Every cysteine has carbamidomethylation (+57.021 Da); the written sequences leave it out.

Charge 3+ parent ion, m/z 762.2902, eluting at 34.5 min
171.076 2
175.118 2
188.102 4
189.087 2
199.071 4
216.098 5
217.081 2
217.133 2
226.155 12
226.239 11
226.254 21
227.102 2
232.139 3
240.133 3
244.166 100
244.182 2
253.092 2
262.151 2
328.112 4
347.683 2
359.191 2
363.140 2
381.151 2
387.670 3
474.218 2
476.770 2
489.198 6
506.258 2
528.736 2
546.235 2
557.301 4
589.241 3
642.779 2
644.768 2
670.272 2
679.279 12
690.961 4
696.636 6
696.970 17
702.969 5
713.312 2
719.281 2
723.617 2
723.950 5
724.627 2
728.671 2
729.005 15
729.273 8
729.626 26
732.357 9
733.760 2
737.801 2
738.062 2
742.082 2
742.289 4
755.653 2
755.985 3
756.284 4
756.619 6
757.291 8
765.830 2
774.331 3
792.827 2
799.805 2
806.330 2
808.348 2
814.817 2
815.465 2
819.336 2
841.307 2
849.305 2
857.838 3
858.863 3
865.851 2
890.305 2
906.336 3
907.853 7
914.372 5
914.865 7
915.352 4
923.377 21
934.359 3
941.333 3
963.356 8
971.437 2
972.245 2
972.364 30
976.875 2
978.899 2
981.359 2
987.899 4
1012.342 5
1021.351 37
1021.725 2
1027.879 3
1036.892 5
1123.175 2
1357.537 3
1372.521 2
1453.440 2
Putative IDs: {"DTEKDTEDRES[+79.9663]S[+79.9663]PEFDPK": "secure, 99%"}
Calculated monoisotopic mass: 2283.8458 Da
Precursor mass error: +1.3 ppm
Share of listed intensity explained: 49%
Measured neutral mass: 2283.849 Da
Stretches of unproven order: D1-T2, E3-K4, T6-E7, R9-S12, P13-E14, P17-K18
Ion assignments: y2 (244.166) | b16²⁺ (1021.351) | b16-H3PO4²⁺ (972.364) | prec-H3PO4³⁺ (729.626) | y2-H2O (226.155) | y6 (732.357) | b15-H3PO4²⁺ (914.865) | internal-PEFD (489.198) | prec-NH3³⁺ (756.619) | b16-H2O²⁺ (1012.342) | b3-H2O (328.112) | b2-H2O (199.071) | prec-H2O³⁺ (756.284) | b5 (589.241) | b8 (934.359) | y14²⁺ (906.336) | b11-H3PO4²⁺ (644.768) | b4 (474.218) | a2 (189.087) | b14²⁺ (890.305) | y4 (506.258) | y11²⁺ (733.760) | b7 (819.336) | y3 (359.191) | b2 (217.081) | internal-PE (227.102) | b14-H3PO4²⁺ (841.307)

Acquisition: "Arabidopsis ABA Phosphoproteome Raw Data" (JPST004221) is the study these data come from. The biological material was derived from Arabidopsis thaliana. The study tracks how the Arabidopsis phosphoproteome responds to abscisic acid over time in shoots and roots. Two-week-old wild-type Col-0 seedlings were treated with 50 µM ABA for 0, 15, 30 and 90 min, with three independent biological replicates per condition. Conditions of this sample: strain: Col-0; genotype: wild type; material: root; treatment: abscisic acid (ABA); dose: 50 µM; time: 0 min; extract: phosphopeptide enrichment (HAMMOC). Proteolytic enzyme: trypsin. Instrument: Q Exactive; fragmentation: HCD.